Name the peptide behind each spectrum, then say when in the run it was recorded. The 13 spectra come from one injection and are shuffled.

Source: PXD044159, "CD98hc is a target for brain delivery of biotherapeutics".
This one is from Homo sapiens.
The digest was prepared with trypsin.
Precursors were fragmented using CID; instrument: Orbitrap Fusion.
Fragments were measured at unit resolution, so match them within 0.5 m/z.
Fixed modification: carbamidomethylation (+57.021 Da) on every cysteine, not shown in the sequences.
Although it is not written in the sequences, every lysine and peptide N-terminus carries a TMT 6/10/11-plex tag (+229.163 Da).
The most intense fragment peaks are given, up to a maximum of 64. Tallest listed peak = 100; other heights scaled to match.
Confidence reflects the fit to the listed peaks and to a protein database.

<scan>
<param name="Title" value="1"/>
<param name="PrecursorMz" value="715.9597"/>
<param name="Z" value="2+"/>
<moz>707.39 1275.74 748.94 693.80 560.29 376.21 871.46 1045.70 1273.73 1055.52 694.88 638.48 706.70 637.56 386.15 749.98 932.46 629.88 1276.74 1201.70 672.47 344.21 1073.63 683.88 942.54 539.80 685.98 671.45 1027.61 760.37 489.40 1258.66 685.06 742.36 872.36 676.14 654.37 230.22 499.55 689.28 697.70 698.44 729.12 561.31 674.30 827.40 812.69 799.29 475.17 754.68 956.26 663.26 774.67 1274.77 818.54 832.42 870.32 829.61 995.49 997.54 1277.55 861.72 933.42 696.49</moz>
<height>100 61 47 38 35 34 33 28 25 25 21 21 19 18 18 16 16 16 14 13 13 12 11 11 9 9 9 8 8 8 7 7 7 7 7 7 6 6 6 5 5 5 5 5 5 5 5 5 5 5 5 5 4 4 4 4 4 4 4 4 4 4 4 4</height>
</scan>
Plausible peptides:
1) RITAAEALK - 0.99
Ion assignments: y1 at 376.21, y2 at 489.40, y3 at 560.29, y4 at 689.28, y5 at 760.37, y7 at 932.46, y8 at 1045.70, b1 at 386.15, b4 at 671.45, b6 at 871.46, b7 at 942.54, b8 at 1055.52, b4-NH3 at 654.37, y8-H2O or a8 at 1027.61, parent-H2O(2+) at 706.70, y3+i at 561.31, b6+i at 872.36, y7+i at 933.42
Elution time: 38.3 minutes

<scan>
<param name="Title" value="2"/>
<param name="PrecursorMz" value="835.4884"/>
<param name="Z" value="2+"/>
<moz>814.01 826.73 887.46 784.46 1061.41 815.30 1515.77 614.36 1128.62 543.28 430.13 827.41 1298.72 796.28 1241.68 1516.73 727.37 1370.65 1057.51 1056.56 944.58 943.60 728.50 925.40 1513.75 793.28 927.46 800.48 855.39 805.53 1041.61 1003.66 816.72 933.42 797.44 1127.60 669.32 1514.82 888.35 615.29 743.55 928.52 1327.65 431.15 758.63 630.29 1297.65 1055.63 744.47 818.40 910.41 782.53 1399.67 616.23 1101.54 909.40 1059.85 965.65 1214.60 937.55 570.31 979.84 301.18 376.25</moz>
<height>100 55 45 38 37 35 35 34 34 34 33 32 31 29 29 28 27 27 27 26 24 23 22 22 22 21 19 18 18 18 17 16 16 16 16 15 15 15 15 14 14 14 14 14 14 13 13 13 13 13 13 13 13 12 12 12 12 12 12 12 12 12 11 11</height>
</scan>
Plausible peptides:
1) AELALSLLQETPR - 0.99
Ion assignments: y5 at 630.29, y8 at 943.60, y9 at 1056.56, y10 at 1127.60, b1 at 301.18, b2 at 430.13, b3 at 543.28, b4 at 614.36, b5 at 727.37, b7 at 927.46, b10 at 1297.65, parent-H2O(2+) at 826.73, parent-NH3(2+) at 827.41, b4+i at 615.29, b7+i at 928.52
Elution time: 156.6 minutes

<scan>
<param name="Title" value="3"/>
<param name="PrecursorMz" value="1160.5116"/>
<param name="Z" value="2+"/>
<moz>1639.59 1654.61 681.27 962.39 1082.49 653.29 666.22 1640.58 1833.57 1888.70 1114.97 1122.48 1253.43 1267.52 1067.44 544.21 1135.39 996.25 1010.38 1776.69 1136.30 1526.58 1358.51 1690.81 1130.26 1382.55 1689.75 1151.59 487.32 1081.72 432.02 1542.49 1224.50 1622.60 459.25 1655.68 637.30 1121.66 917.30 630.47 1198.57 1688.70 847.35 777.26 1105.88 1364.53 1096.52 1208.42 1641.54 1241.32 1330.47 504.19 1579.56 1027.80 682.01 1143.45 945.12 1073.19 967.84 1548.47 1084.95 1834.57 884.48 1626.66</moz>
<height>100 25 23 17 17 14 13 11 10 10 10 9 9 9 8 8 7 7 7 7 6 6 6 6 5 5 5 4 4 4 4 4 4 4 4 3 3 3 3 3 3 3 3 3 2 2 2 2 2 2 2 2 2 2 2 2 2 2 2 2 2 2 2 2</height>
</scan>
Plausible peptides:
1) AWGHPCEMCPAQPHPCR - 0.99
Ion assignments: y3 at 432.02, y5 at 666.22, y8 at 962.39, y9 at 1122.48, y10 at 1253.43, y11 at 1382.55, y12 at 1542.49, y13 at 1639.59, y14 at 1776.69, y15 at 1833.57, y15(2+) at 917.30, y16(2+) at 1010.38, b2 at 487.32, b3 at 544.21, b4 at 681.27, b7 at 1067.44, b8 at 1198.57, b9 at 1358.51, b11 at 1526.58, b12 at 1654.61, b14 at 1888.70, y6-NH3 at 777.26, y7-H2O at 847.35, y11-H2O at 1364.53, y13-NH3 at 1622.60, a2 at 459.25, a4 at 653.29, a9 at 1330.47, parent-H2O(2+) at 1151.59, y13+i at 1640.58, b12+i at 1655.68, y15+i at 1834.57
Elution time: 25.9 minutes

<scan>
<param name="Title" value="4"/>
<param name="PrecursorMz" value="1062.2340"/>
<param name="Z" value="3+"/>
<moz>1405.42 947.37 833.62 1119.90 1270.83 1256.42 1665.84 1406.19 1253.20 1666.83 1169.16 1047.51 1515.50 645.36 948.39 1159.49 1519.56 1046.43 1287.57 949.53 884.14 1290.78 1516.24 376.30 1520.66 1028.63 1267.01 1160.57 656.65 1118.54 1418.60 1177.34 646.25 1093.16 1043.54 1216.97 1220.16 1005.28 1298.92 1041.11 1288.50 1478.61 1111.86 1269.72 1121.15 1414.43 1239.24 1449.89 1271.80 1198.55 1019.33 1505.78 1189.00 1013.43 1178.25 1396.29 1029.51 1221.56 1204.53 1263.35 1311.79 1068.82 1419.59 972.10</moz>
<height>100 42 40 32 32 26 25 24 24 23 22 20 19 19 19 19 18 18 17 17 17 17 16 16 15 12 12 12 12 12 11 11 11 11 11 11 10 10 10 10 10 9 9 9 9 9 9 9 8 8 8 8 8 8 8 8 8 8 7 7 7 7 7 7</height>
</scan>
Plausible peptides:
1) GSGSAGWDVIQMTPQEIAVNLRPGDK - 0.99
Ion assignments: y1 at 376.30, y4 at 645.36, y7 at 1028.63, y9 at 1198.55, y10 at 1311.79, y13 at 1665.84, y13(2+) at 833.62, y14(2+) at 884.14, y16(2+) at 1013.43, y18(2+) at 1119.90, y19(2+) at 1177.34, y21(2+) at 1298.92, y25(2+) at 1449.89, b8 at 947.37, b9 at 1046.43, b10 at 1159.49, b11 at 1287.57, b12 at 1418.60, b13 at 1519.56, b22(2+) at 1270.83, b25(2+) at 1405.42, b25-H2O(2+) at 1396.29, b8+i at 948.39, b10+i at 1160.57, b11+i at 1288.50, b12+i at 1419.59, b13+i at 1520.66, y13+i at 1666.83
Elution time: 159.6 minutes

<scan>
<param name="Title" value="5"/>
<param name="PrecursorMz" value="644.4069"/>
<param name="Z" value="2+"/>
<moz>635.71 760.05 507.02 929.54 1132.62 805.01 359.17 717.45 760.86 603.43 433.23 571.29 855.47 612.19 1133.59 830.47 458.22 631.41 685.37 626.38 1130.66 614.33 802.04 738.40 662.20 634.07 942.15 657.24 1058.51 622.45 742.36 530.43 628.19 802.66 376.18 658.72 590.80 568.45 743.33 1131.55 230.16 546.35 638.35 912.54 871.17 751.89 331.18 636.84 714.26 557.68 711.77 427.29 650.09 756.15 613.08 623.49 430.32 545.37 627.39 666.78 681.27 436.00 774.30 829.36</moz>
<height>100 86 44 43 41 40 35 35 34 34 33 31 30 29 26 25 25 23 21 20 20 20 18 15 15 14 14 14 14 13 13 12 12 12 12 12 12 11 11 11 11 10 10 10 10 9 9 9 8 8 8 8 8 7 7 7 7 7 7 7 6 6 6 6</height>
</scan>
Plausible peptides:
1) EVLNGLGK - 0.99
Ion assignments: y1 at 376.18, y2 at 433.23, y3 at 546.35, y4 at 603.43, y5 at 717.45, y6 at 830.47, y7 at 929.54, b1 at 359.17, b2 at 458.22, b3 at 571.29, b4 at 685.37, b5 at 742.36, b6 at 855.47, a1 at 331.18, a2 at 430.32, b7 or y7-NH3 at 912.54, parent-H2O(2+) at 635.71
Elution time: 74.0 minutes

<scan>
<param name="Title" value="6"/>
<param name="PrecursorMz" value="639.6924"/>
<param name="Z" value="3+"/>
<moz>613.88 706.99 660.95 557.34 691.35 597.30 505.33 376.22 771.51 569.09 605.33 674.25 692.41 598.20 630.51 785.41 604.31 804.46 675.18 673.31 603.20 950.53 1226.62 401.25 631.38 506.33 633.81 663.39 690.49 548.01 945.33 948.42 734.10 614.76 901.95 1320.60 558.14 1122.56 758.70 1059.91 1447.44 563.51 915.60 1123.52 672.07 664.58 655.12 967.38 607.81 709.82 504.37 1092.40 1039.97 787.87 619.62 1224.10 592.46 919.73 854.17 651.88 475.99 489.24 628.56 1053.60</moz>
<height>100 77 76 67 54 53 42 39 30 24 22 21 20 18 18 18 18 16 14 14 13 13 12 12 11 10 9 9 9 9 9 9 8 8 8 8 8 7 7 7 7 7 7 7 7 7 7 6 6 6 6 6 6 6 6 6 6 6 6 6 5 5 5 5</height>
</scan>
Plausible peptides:
1) GNPVPQQYLWEK - 0.99
Ion assignments: y1 at 376.22, y2 at 505.33, y3 at 691.35, y4 at 804.46, y5 at 967.38, y8 at 1320.60, y8(2+) at 660.95, b2 at 401.25, b4 at 597.30, b7 at 950.53, b8(2+) at 557.34, b9 at 1226.62, b9(2+) at 613.88, b10(2+) at 706.99, b11(2+) at 771.51, y3-H2O at 673.31, y3-NH3 at 674.25, y8-H2O(2+) at 651.88, b9-H2O(2+) or b9-NH3(2+) at 605.33, parent-H2O(3+) at 633.81, y2+i at 506.33, b4+i at 598.20, y3+i at 692.41
Elution time: 97.9 minutes

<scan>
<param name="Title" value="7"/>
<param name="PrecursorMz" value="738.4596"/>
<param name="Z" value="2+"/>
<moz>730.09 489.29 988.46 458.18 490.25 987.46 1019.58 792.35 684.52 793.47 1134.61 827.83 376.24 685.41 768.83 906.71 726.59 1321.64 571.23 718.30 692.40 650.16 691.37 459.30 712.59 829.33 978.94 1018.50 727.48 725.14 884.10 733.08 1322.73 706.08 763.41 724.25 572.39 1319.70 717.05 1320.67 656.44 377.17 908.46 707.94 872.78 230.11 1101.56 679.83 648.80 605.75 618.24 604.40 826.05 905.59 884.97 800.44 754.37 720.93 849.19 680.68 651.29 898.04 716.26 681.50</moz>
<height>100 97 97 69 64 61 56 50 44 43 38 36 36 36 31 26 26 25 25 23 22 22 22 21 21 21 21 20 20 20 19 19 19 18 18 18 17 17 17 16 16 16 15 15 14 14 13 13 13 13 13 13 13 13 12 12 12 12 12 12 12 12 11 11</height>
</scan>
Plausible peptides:
1) LDLITSDLK - 0.99
Ion assignments: y1 at 376.24, y2 at 489.29, y3 at 604.40, y4 at 691.37, y5 at 792.35, y6 at 905.59, y7 at 1018.50, b2 at 458.18, b3 at 571.23, b4 at 684.52, b7 at 987.46, b2+i at 459.30
Elution time: 146.5 minutes

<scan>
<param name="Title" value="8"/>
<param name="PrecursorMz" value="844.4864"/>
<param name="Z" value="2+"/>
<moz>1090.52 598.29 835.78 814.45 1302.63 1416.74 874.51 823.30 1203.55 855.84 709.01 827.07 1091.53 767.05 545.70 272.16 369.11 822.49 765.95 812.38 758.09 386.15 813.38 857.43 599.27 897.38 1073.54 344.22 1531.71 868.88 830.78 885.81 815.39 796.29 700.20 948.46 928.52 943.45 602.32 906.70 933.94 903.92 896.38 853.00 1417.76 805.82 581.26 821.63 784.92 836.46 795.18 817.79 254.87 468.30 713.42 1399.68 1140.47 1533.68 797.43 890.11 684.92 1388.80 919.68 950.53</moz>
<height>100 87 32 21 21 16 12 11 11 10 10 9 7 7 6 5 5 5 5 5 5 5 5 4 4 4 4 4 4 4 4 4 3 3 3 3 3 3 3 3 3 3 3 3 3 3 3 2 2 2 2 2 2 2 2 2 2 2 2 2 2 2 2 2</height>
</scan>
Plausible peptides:
1) RVLFETDLVNPR - 0.99
Ion assignments: y2 at 272.16, y5 at 598.29, y6 at 713.42, y7 at 814.45, y8 at 943.45, y9 at 1090.52, y10 at 1203.55, y11 at 1302.63, b5 at 874.51, b10 at 1416.74, b10(2+) at 709.01, y3-NH3 at 369.11, y7-H2O at 796.29, b5-NH3 at 857.43, b10-NH3 at 1399.68, a10 at 1388.80, parent-H2O(2+) at 835.78, y5+i at 599.27, y7+i at 815.39, y9+i at 1091.53, b10+i at 1417.76
Elution time: 84.0 minutes

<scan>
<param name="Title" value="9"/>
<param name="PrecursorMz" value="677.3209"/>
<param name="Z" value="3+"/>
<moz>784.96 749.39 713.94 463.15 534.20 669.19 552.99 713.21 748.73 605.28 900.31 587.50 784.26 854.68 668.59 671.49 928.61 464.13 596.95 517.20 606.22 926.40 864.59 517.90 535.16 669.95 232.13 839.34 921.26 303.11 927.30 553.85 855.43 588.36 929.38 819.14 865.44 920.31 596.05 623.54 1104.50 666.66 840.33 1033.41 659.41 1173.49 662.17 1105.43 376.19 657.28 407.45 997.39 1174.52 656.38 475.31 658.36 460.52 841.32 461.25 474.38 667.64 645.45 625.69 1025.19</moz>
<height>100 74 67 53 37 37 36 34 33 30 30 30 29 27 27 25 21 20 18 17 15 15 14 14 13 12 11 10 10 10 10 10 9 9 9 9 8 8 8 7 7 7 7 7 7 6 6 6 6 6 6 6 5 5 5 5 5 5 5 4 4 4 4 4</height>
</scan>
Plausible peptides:
1) ECLCGALASYAAACAGR - 0.99
Ion assignments: y2 at 232.13, y3 at 303.11, y4 at 463.15, y5 at 534.20, y6 at 605.28, y8 at 839.34, y9 at 926.40, y10 at 997.39, b6 at 920.31, b7 at 1033.41, b8 at 1104.50, b8(2+) at 552.99, b11(2+) at 713.21, b12(2+) at 748.73, b13(2+) at 784.26, b14(2+) at 864.59, b15(2+) at 900.31, b16(2+) at 928.61, b9-H2O at 1173.49, b9-H2O(2+) at 587.50, b14-H2O(2+) at 855.43, y5-NH3 or b7(2+) at 517.20, parent-H2O(3+) at 671.49, y4+i at 464.13, y5+i at 535.16, y6+i at 606.22, y8+i at 840.33, y9+i at 927.30, b8+i at 1105.43, b9-H2O+i at 1174.52
Elution time: 97.7 minutes

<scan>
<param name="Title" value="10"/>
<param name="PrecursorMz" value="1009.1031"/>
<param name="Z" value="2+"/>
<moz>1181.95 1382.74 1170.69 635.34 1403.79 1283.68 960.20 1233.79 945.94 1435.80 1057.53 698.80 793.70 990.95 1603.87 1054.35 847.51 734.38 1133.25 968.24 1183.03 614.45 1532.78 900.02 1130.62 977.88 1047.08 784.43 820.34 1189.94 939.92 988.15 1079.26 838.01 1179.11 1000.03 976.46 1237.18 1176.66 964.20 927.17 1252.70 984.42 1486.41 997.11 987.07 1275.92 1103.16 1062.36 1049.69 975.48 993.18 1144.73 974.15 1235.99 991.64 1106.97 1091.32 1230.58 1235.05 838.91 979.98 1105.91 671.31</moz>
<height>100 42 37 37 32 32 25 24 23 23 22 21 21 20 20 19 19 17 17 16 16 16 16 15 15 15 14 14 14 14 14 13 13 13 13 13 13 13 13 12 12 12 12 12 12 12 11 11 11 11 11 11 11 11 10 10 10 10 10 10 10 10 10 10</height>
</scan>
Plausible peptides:
1) AIAEGLGSELLVGTTK - 0.99
Ion assignments: y4 at 635.34, y5 at 734.38, y6 at 847.51, y9 at 1176.66, y10 at 1233.79, y12 at 1403.79, y13 at 1532.78, y14 at 1603.87, b4 at 614.45, b5 at 671.31, b6 at 784.43, b9 at 1057.53, b10 at 1170.69, b11 at 1283.68, b12 at 1382.74, parent-H2O(2+) at 1000.03
Elution time: 149.1 minutes

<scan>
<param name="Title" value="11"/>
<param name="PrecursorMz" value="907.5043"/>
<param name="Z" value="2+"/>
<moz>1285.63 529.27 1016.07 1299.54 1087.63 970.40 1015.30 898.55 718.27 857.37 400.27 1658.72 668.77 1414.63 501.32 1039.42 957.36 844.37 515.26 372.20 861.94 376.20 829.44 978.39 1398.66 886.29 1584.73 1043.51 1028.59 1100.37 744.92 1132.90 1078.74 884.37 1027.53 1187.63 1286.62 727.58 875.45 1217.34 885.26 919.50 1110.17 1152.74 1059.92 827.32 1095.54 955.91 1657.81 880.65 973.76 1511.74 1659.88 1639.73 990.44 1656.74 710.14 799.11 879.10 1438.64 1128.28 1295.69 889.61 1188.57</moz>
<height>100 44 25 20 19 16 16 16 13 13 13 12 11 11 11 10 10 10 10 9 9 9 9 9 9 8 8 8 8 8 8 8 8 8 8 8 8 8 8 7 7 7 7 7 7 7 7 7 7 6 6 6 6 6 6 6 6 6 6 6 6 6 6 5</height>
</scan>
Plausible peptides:
1) GLEPCAISIEVLGAR - 0.99
Ion assignments: y5 at 515.26, y8 at 844.37, y9 at 957.36, y10 at 1028.59, y12 at 1285.63, y13 at 1414.63, b2 at 400.27, b3 at 529.27, b6 at 857.37, b7 at 970.40, b10 at 1299.54, b11 at 1398.66, b12 at 1511.74, b14 at 1639.73, y8-NH3 at 827.32, b8-H2O at 1039.42, a2 at 372.20, a3 at 501.32, a6 at 829.44, parent-H2O(2+) at 898.55, y12+i at 1286.62
Elution time: 148.3 minutes

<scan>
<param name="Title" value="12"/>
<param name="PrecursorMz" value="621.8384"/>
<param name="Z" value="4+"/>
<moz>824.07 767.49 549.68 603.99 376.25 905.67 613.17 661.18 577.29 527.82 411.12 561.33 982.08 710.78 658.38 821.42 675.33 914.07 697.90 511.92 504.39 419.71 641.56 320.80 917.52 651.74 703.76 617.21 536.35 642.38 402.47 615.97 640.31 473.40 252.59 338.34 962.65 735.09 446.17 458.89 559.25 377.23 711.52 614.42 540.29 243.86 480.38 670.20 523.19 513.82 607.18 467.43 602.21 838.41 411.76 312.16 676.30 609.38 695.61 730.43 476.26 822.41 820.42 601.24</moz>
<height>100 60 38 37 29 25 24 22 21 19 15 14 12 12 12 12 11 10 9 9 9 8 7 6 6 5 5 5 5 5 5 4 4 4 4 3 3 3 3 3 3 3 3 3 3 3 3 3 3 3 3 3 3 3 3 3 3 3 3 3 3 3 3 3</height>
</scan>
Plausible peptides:
1) ITFRPDSADGMLLYNGQK - 0.99
Ion assignments: y1 at 376.25, y2 at 504.39, y3 at 561.33, y4 at 675.33, y5 at 838.41, y5(2+) at 419.71, b12(2+) at 767.49, b13(2+) at 824.07, b14(2+) at 905.67, b15(2+) at 962.65, y4-NH3 at 658.38, b4-NH3 at 730.43, b16-H2O(2+) at 982.08, b11(2+) or y11-H2O(2+) at 710.78, y1+i at 377.23, y4+i at 676.30
Elution time: 121.1 minutes

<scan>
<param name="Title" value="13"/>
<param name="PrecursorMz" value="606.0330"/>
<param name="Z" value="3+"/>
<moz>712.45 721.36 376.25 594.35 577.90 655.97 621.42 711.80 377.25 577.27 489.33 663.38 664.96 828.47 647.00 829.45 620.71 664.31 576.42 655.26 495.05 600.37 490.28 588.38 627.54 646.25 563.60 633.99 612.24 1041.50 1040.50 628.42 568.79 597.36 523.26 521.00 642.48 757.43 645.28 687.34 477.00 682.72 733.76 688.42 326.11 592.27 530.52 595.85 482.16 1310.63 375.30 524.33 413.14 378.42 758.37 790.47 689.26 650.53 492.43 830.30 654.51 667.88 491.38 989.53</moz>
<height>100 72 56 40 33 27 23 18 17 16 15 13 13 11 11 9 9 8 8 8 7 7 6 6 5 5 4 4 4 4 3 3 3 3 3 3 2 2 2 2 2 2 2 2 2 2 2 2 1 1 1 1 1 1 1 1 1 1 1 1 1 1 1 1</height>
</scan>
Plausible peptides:
1) VSIIDAPDISSLK - 0.99
Ion assignments: y1 at 376.25, y2 at 489.33, y3 at 576.42, y4 at 663.38, y7(2+) at 495.05, b4 at 642.48, b5 at 757.43, b6 at 828.47, b8 at 1040.50, b8(2+) at 521.00, b9(2+) at 577.27, b10(2+) at 620.71, b12(2+) at 721.36, y8-H2O at 1041.50, b11-H2O(2+) at 655.26, b12-H2O(2+) at 711.80, y1+i at 377.25, y2+i at 490.28, b5+i at 758.37
Elution time: 149.2 minutes